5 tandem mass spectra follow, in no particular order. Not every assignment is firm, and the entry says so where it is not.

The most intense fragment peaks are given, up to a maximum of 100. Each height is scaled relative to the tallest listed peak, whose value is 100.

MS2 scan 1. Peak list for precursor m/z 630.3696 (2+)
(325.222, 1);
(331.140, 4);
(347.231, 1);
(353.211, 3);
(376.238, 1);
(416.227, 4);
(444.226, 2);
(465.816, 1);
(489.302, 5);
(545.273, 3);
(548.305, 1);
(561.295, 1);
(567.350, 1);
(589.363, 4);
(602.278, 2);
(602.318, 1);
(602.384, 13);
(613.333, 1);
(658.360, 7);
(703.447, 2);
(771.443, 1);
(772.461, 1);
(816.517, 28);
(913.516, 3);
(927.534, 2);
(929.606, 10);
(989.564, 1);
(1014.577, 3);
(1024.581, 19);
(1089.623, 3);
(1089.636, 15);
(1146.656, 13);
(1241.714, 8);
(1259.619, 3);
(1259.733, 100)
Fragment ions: 1259.733 [precursor], 816.517 [y7], 1089.636 [y9], 1146.656 [y10], 602.384 [y6], 929.606 [y8], 658.360 [b5], 489.302 [y5], 331.140 [b3], 913.516 [b8], 545.273 [internal-GC(+57.02)IK(+86.04)], 444.226 [b4], 347.231 [y3], 771.443 [b6]
Leading candidate: LGC(+57.02)IK(+86.04)IAASLK [strong, 90%]
Formula: C56H102N14O16S
Theoretical neutral mass: 1258.7319 Da
Cleavages seen: 7 of 10
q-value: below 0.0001
Measured neutral mass: 1258.725 Da
Residues the ladder does not order: S9-K11

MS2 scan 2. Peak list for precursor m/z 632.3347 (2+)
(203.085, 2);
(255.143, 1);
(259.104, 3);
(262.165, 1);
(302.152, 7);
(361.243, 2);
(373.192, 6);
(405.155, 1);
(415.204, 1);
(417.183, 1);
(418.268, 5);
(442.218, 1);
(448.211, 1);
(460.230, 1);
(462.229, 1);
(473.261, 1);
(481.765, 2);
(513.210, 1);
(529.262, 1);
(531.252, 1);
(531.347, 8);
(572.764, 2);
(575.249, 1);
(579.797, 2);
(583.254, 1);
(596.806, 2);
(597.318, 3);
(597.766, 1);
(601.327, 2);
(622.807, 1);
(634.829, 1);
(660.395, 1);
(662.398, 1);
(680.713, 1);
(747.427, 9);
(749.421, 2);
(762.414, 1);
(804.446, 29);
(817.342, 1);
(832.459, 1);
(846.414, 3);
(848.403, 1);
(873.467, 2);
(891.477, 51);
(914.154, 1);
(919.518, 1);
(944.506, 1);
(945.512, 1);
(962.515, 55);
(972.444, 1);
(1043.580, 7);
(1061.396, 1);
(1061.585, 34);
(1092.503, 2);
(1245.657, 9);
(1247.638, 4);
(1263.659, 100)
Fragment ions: 1263.659 [precursor], 962.515 [y9], 891.477 [y8], 1061.585 [y10], 804.446 [y7], 747.427 [y6], 531.347 [y4], 1043.580 [y10-18], 302.152 [b3], 373.192 [b4], 418.268 [y3], 846.414 [b9], 203.085 [b2], 873.467 [y8-18], 361.243 [y2], 481.765 [y9^2+], 596.806 [y11^2+], 945.512 [y9-18 isotope], 944.506 [y9-18], 442.218 [b5-18], 660.395 [y5], 460.230 [b5]
Leading candidate: AMVASGSELGK(+86.04)K [strong, 90%]
Formula: C53H94N14O19S
Theoretical neutral mass: 1262.6540 Da
Cleavages seen: 10 of 11
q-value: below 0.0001
Measured neutral mass: 1262.655 Da
Residues the ladder does not order: K11-K12

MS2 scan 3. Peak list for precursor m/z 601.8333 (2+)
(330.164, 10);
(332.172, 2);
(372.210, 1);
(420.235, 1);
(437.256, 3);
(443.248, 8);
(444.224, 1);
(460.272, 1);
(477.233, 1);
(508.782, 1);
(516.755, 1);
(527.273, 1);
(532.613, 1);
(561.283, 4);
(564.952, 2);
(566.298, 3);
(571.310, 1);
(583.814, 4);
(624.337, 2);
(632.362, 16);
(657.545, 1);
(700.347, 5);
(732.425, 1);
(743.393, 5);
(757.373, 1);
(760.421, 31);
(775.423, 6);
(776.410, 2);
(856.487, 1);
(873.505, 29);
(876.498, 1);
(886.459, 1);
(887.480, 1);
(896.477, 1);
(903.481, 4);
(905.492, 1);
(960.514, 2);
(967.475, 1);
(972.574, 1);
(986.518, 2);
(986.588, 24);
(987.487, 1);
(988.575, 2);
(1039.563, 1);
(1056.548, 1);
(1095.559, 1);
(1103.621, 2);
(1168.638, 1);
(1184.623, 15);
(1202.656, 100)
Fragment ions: 1202.656 [precursor], 760.421 [y6], 873.505 [y7], 986.588 [y8], 632.362 [y5], 330.164 [b3], 443.248 [b4], 743.393 [y6-17], 700.347 [b6], 437.256 [y7^2+], 896.477 [b7-18], 1056.548 [b9], 571.310 [b5], 856.487 [y7-17]
Leading candidate: SELLQEK(+86.04)AAK [moderate, 80%]; else SELLQEKAAK(+86.04) [very weak, 10%]
The fragments leave the site open.
Measured neutral mass: 1201.652 Da

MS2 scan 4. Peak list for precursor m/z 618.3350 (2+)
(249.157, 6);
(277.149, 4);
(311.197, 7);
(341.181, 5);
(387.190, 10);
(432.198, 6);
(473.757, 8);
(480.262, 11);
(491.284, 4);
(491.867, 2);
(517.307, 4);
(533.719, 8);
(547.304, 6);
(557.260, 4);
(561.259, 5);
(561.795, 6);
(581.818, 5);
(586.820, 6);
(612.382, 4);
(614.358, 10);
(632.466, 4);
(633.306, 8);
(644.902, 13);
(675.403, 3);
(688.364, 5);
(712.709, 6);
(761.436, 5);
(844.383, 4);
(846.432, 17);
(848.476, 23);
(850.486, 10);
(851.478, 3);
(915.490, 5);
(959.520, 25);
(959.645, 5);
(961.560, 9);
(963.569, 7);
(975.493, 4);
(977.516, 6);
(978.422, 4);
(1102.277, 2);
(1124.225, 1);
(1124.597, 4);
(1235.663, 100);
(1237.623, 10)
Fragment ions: 1235.663 [precursor], 959.520 [y7], 846.432 [y6], 480.262 [y7^2+], 561.795 [y8^2+], 249.157 [a2], 561.259 [y4], 915.490 [b7-17], 491.284 [internal-YLK(+86.04)], 277.149 [b2], 675.403 [b5]
Leading candidate: LYLK(+86.04)AEQER [strong, 85%]
Formula: C55H90N14O18
Theoretical neutral mass: 1234.6558 Da
Cleavages seen: 4 of 8
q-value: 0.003
Measured neutral mass: 1234.655 Da
Residues the ladder does not order: K4-A5, E6-R9

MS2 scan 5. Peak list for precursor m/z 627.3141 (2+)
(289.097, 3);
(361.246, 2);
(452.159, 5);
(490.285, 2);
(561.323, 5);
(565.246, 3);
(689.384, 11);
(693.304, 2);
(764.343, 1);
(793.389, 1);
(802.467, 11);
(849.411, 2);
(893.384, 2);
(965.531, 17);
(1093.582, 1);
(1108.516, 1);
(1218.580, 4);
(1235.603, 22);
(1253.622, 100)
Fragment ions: 1253.622 [precursor], 965.531 [y7], 802.467 [y6], 689.384 [y5], 561.323 [y4], 452.159 [b3], 289.097 [b2], 565.246 [b4], 893.384 [b7], 490.285 [y3], 361.246 [y2], 693.304 [b5], 1093.582 [y8], 764.343 [b6]
Leading candidate: C(+57.02)QYLQAEK(+86.04)K [strong, 90%]
Formula: C54H88N14O18S
Theoretical neutral mass: 1252.6122 Da
Cleavages seen: 7 of 8
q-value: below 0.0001
Measured neutral mass: 1252.614 Da
Residues the ladder does not order: K8-K9

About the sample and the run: The origin of the sample is Mus musculus. Proteolysis: trypsin. Acquired on timsTOF Pro. Peaks come from MaxQuant's processed lists, in which most multiply charged fragments are given as 1+.